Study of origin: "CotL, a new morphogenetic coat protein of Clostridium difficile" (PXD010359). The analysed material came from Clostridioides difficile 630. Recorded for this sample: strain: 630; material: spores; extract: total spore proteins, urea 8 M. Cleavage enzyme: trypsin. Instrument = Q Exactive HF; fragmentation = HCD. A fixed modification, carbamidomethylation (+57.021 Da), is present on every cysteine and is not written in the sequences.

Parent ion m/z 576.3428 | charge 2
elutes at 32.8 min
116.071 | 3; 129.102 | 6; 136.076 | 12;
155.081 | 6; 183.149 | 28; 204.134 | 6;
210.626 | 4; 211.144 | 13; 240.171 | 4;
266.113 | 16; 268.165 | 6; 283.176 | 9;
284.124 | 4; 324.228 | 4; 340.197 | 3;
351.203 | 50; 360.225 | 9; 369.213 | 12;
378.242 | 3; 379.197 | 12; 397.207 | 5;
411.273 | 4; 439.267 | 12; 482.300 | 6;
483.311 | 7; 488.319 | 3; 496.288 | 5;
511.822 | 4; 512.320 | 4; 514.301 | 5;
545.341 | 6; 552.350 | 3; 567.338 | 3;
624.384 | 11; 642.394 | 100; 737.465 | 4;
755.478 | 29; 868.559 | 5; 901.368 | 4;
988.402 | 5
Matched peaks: y_7 (642.39), y_8 (755.48), internal PI-CO (183.15), b_3-H2O (266.11), internal PI (211.14), b_4-H2O (379.20), internal PGKGV (439.27), a_4 (369.21), y_4 (360.23), internal PGK (283.18), y_10^2 (483.31), y_6 (545.34), y_1-H2O (129.10), internal GPI (268.17), internal GP (155.08), y_2 (204.13), b_4 (397.21), y_9 (868.56), internal PGKGVG (496.29), b_3 (284.12), y_11^2 (511.82), y_11^2+i (512.32), internal PIL (324.23), internal PGKG (340.20), y_8^2 (378.24), precursor-H2O^2 (567.34), y_5 (488.32)
Interpretation: EGPILPGKGVGK
P(correct): 99%
Could also be: n/a
Elemental formula: C52H90N14O15
Precursor mass error: +0.0 ppm
Matched intensity: 74%
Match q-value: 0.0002
Residues whose order the peaks leave open: G9-V10, G11-K12